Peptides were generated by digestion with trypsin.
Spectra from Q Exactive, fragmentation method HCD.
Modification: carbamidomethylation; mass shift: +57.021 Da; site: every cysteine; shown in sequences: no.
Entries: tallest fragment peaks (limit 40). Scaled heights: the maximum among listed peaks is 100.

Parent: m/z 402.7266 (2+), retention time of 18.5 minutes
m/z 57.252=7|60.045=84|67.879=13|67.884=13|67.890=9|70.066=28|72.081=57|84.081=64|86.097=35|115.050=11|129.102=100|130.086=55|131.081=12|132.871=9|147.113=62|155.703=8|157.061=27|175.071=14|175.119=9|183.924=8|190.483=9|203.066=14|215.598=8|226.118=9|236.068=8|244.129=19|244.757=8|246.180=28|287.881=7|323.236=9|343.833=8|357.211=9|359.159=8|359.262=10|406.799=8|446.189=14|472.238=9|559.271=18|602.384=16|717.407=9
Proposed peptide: SDDKIVK [0.95]
Modifications: none
Molecular formula: C34H61N9O13
Bond coverage: 5 of 6
Precursor neutral mass: 803.439 Da
Peptide ends: one end was not made by the enzyme
Marked peaks:
m/z 57.252=7 <unassigned>|60.045=84 <a1>|67.879=13 <unassigned>|67.884=13 <unassigned>|67.890=9 <unassigned>|70.066=28 <unassigned>|72.081=57 <immonium V>|84.081=64 <immonium K-17>|86.097=35 <immonium L/I>|115.050=11 <unassigned>|129.102=100 <y1-18>|130.086=55 <y1-17>|131.081=12 <unassigned>|132.871=9 <unassigned>|147.113=62 <y1>|155.703=8 <unassigned>|157.061=27 <unassigned>|175.071=14 <a2>|175.119=9 <unassigned>|183.924=8 <unassigned>|190.483=9 <unassigned>|203.066=14 <b2>|215.598=8 <unassigned>|226.118=9 <unassigned>|236.068=8 <unassigned>|244.129=19 <internal DK>|244.757=8 <unassigned>|246.180=28 <y2>|287.881=7 <unassigned>|323.236=9 <unassigned>|343.833=8 <unassigned>|357.211=9 <internal DKI>|359.159=8 <unassigned>|359.262=10 <y3>|406.799=8 <unassigned>|446.189=14 <b4>|472.238=9 <internal DDKI>|559.271=18 <b5>|602.384=16 <y5>|717.407=9 <y6>